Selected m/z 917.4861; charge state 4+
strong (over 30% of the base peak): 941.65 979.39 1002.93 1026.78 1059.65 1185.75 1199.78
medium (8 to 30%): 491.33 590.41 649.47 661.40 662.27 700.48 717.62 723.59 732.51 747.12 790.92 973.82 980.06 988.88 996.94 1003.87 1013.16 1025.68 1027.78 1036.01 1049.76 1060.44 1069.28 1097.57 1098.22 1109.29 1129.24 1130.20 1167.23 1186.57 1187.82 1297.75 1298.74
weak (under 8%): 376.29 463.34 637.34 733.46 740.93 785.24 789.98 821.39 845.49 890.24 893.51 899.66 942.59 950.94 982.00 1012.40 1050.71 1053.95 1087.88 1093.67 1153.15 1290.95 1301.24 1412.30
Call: (tmt)-EVESVTPEHC(nem)IFASNTSALPINQIAAVS(fo)K(tmt) (good, 90%)
PTMs: a TMT 6/10/11-plex tag on the N-terminus, N-ethylmaleimide on C10, formylation on S28 and a TMT 6/10/11-plex tag on K29; Monoisotopic mass: 3665.9017 Da; Intensity explained: 29%; From protein: Trifunctional enzyme subunit alpha, mitochondrial (Hadha, Q8BMS1); Location: 461-489; Order taken from the database: E1-I11, F12-T16, P20-I21
Peak labels:
- 376.29: y1
- 491.33: y2
- 590.41: y3
- 649.47: y10^2
- 661.40: y4
- 662.27: y4+i
- 732.51: y5
- 785.24: y13^2
- 789.98: b11^2
- 845.49: y6
- 973.82: y7
- 1087.88: y8
- 1093.67: b17^2
- 1129.24: b18^2
- 1185.75: b19^2
- 1290.95: b21^2
- 1297.75: y10
- 1298.74: y10+i

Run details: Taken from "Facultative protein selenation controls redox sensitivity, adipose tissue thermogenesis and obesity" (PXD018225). The specimen is from Mus musculus. The protease used was trypsin. Instrument: LTQ Orbitrap Velos, CID. Low-resolution MS/MS; allow 0.5 m/z on fragment masses.